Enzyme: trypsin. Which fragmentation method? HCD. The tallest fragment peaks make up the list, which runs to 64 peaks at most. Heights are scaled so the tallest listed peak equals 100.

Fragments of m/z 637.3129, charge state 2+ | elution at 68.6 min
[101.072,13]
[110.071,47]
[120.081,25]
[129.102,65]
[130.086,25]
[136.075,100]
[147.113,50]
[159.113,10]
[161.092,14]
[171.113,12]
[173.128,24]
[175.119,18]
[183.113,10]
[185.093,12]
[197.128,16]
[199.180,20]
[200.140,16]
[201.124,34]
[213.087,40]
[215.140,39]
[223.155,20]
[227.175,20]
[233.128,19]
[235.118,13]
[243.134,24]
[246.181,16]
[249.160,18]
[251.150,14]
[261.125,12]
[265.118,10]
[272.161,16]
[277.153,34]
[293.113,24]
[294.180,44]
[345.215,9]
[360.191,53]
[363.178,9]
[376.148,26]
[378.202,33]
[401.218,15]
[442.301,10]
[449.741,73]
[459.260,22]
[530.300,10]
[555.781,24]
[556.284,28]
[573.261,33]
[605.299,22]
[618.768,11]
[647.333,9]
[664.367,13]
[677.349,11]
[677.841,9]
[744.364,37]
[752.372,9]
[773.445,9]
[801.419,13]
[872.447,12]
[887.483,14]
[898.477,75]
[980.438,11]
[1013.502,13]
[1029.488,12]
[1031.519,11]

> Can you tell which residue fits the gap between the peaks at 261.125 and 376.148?
Peak-to-peak difference 115.023; matches aspartate (D), residue mass 115.027.

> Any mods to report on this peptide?
No reportable modification.

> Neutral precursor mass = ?
1272.611 Da, which is the difference m/z − 1.00728 multiplied by 2.

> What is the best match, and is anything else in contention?
YPDPHQLEFK
Assignment confidence: confident

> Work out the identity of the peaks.
136.08: immonium Y
898.48: y_7
449.74: y_7++
129.10: y_1-H2O
147.11: y_1
110.07: immonium H
294.18: y_2
213.09: internal PD
215.14: internal LE-CO
277.15: y_2-NH3
556.28: y_9++ isotope
376.15: b_3
130.09: y_1-NH3
120.08: immonium F
243.13: internal LE
555.78: y_9++
605.30: internal PHQLE
233.13: a_2
401.22: y_6++
235.12: internal PH
801.42: y_6
664.37: y_5
101.07: immonium Q
1013.50: y_8
261.13: b_2
185.09: internal PD-CO
980.44: b_8
647.33: y_5-NH3
363.18: internal PHQ
752.37: internal PHQLEF

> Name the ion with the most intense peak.
Assignment for m/z 136.075: immonium Y, i.e. the immonium ion of tyrosine.

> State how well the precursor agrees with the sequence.
Computed m/z 637.3142, giving -2.1 ppm error.

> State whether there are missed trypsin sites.
No site was missed.

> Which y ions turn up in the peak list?
y1, y2, y5, y6, y7, y8 and y9.